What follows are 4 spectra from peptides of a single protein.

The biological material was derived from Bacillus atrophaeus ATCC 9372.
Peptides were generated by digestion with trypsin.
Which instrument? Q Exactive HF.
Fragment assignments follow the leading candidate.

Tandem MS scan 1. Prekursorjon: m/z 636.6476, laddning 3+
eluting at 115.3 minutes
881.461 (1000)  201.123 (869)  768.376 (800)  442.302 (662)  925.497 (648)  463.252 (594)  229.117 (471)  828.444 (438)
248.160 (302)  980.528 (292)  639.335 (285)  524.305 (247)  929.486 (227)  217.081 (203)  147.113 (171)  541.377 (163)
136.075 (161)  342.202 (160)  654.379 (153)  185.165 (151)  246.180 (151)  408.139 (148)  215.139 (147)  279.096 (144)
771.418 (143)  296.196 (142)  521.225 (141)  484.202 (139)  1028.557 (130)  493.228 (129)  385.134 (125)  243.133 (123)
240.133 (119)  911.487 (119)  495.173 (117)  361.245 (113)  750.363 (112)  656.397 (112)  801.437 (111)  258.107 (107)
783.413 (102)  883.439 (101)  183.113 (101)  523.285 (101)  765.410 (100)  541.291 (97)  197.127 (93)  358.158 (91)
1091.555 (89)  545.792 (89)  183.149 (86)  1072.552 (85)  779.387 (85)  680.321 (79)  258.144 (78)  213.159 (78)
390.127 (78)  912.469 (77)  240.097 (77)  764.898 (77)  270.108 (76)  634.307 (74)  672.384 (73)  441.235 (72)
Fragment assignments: y1 +K = 147.113, y2 +V = 246.180, y4 +PV = 442.302, y6 +DV = 656.397, y7 +D = 771.418, y8 +G = 828.444, y9 +P = 925.497, y9 2+ = 463.252, b2 +DL = 229.117, b3 +L = 342.202, a2 = 201.123, PGD internal = 270.108, VPV internal = 296.196, PGDD internal = 385.134, EYD-H2O internal = 390.127, EYD internal = 408.139, PGDDV internal = 484.202, LSEY internal = 493.228, SEYD internal = 495.173, immonium Y = 136.075
Top candidate: DLLSEYDFPGDDVPVVK
ID confidence: 99%
Looks chimeric with: EKSLTLEQVIEDYITK, charge 3, m/z 637.01; its peaks: y2 = 248.160, b2 = 258.144, y3 = 361.245, y4 = 524.305, y5 = 639.335, y6 = 768.376, b7 = 801.437, y7 = 881.461, b8 = 929.486, y8 = 980.528, b9 = 1028.557

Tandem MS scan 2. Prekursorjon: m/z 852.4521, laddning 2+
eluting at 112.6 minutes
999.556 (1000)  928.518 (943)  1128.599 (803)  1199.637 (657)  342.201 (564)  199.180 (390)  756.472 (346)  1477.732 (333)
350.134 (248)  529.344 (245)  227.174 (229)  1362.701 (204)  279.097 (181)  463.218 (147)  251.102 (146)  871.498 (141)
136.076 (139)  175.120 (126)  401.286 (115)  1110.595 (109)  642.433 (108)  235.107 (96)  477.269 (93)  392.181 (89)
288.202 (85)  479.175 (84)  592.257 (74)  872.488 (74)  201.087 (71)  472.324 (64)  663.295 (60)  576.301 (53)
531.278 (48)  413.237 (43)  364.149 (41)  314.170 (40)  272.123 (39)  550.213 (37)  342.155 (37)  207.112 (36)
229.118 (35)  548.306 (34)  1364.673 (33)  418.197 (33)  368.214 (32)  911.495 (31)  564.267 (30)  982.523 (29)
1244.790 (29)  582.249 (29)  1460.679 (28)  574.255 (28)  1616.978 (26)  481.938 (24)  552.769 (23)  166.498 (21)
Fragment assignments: y1 +R = 175.120, y2 +L = 288.202, y3 +L = 401.286, y4 +A = 472.324, y5 +G = 529.344, y6 +I = 642.433, y7 +N = 756.472, y8 +D = 871.498, y9 +G = 928.518, y10 +A = 999.556, y11 +E = 1128.599, y12 +A = 1199.637, y13 +Y = 1362.701, y14 +D = 1477.732, b2 +LL = 227.174, b3 +D = 342.201, b5 +YA = 576.301, y9-NH3 = 911.495, y10-NH3 = 982.523, y11-H2O = 1110.595, a2 = 199.180, a5 = 548.306, AE internal = 201.087, YA-CO internal = 207.112, LD internal = 229.118, YA internal = 235.107, DY-CO internal = 251.102, AEA internal = 272.123, DY internal = 279.097, DYA internal = 350.134, YAE internal = 364.149, LDY internal = 392.181, LDYA internal = 463.218, DYAE internal = 479.175, immonium Y = 136.076
Top candidate: LLDYAEAGDNIGALLR
ID confidence: 99%

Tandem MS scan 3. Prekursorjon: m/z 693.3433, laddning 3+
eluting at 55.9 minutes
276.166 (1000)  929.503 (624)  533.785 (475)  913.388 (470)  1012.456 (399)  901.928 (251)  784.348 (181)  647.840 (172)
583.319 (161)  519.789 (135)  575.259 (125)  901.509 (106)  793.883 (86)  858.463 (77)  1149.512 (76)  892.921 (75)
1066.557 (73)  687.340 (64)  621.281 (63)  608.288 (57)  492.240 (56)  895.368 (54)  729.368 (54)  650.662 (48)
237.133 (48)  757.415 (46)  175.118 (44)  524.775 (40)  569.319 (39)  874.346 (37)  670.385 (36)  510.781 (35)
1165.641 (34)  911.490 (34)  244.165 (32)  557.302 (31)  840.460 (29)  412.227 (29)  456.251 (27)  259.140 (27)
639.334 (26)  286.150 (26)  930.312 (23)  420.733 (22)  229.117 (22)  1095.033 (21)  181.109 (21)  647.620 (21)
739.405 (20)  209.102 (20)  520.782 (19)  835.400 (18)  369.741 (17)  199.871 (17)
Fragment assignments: y1 +R = 175.118, y2 +T = 276.166, y4 +TD = 492.240, y5 +E = 621.281, y6 +Y = 784.348, y7 +E = 913.388, y8 +V = 1012.456, y9 +H = 1149.512, y9 2+ = 575.259, b2 +ER = 286.150, b4 +GI = 456.251, b5 +T = 557.302, b6 +I = 670.385, b7 +S = 757.415, b8 +T = 858.463, b9 +A = 929.503, b10 +H = 1066.557, b10 2+ = 533.785, b11 +V = 1165.641, b11 2+ = 583.319, b12 2+ +E = 647.840, b13 2+ +Y = 729.368, b14 2+ +E = 793.883, b16 2+ +TD = 901.928, y2-NH3 = 259.140, y7-H2O = 895.368, b7-H2O = 739.405, b8-H2O = 840.460, b8-H2O 2+ = 420.733, b9-H2O = 911.490, b10-H2O 2+ = 524.775, b12-NH3 2+ = 639.334, b15-H2O 2+ = 835.400, b16-H2O 2+ = 892.921, a9 = 901.509, prec-H2O 3+ = 687.340, AH-CO internal = 181.109, AH internal = 209.102, VE internal = 229.117, HV internal = 237.133
Top candidate: ERGITISTAHVEYETDTR
ID confidence: 98%

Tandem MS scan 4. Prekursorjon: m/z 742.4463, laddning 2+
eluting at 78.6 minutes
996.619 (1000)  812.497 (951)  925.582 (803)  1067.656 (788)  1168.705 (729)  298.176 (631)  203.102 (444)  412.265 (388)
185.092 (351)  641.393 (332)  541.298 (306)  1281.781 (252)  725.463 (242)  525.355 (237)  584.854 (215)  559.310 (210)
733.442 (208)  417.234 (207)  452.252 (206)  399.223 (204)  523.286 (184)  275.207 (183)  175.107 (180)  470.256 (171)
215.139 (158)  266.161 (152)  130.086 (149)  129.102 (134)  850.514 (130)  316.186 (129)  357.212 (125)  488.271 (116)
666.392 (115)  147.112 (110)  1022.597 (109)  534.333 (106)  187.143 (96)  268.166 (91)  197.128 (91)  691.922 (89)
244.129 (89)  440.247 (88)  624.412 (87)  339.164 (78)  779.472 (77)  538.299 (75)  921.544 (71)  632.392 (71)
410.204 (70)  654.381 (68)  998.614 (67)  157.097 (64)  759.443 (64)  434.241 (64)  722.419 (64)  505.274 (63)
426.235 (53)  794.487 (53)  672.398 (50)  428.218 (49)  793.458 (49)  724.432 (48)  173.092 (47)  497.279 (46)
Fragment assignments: y1 +K = 147.112, y2 +K = 275.207, y3 +H = 412.265, y4 +L = 525.355, y5 +V = 624.412, y6 +T = 725.463, y7 +S = 812.497, y8 +I = 925.582, y9 +A = 996.619, y10 +A = 1067.656, y10 2+ = 534.333, y11 +T = 1168.705, y11 2+ = 584.854, y12 +L = 1281.781, y12 2+ = 641.393, y13 2+ +T = 691.922, b2 +TT = 203.102, b3 +L = 316.186, b4 +T = 417.234, b5 +A = 488.271, b6 +A = 559.310, b7 +I = 672.398, y1-H2O = 129.102, y1-NH3 = 130.086, y7-H2O = 794.487, y12-H2O 2+ = 632.392, b2-H2O = 185.092, b3-H2O = 298.176, b4-H2O = 399.223, b5-H2O = 470.256, b6-H2O = 541.298, b7-H2O = 654.381, a2 = 175.107, prec-H2O 2+ = 733.442, TA internal = 173.092, TL-CO internal = 187.143, TL-H2O internal = 197.128, TL internal = 215.139, TAA internal = 244.129, HK internal = 266.161, LTAA internal = 357.212
Top candidate: TTLTAAISTVLHKK
ID confidence: 99%

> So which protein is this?
Elongation factor Tu (tuf, A0ABN3ZL50).

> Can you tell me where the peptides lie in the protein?
TTLTAAISTVLHKK (26-39), ERGITISTAHVEYETDTR (59-76), DLLSEYDFPGDDVPVVK (157-173), LLDYAEAGDNIGALLR (267-282).

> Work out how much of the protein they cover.
Coverage = 65/396 residues = 16%.